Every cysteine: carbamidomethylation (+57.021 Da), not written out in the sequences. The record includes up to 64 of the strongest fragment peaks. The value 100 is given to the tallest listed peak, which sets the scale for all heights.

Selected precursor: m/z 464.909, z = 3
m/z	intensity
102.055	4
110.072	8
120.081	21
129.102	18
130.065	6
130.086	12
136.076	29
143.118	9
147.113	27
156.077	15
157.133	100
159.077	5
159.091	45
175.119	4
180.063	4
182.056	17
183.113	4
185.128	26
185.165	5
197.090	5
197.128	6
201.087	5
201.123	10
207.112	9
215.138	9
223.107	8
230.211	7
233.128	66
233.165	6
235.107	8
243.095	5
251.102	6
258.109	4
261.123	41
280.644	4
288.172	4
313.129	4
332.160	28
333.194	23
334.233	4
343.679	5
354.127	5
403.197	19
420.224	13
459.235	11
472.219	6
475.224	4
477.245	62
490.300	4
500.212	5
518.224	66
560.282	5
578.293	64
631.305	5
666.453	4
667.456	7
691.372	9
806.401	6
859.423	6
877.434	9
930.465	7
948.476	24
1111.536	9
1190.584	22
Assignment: ALPYAADLTGSWK, firm, 99%
Calculated monoisotopic mass: 1391.7085 Da
Backbone bonds with an ion: 11 of 12
Source protein: Apolipoprotein Bb, tandem duplicate 1 isoform X1 (apobb.1, A0A8M2B7H0)
Protein positions: 1702-1714
Observed mass: 1391.705 Da
Identified fragments:
y1-H2O 129.102
y1-NH3 130.086
Y immonium 136.076
y1 147.113
a2 157.133
internal-TG 159.077
W immonium 159.091
b2 185.128
internal-LT-H2O 197.128
internal-YA-CO 207.112
internal-LT 215.138
internal-PY-CO 233.128
internal-YA 235.107
internal-AAD 258.109
internal-PY 261.123
y5-H2O++ 280.644
internal-PYA 332.160
y2 333.194
y3-NH3 403.197
y3 420.224
precursor-NH3+++ 459.235
y4 477.245
internal-PYAAD 518.224
y5-H2O 560.282
y5 578.293
internal-PYAADL 631.305
y6 691.372
y7 806.401
y8-H2O 859.423
y8 877.434
y9-H2O 930.465
y9 948.476
y10 1111.536
y11-H2O 1190.584

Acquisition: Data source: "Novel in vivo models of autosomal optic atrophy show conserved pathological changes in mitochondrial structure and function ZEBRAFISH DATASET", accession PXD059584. Sample species: Danio rerio. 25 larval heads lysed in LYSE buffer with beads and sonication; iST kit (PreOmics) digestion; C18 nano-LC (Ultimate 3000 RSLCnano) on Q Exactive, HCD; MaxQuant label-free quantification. Sample conditions: material: larval heads. The peptides come from proteins digested with trypsin. Source instrument: Q Exactive. Charge deconvolution was applied to those fragments whose charge was readable.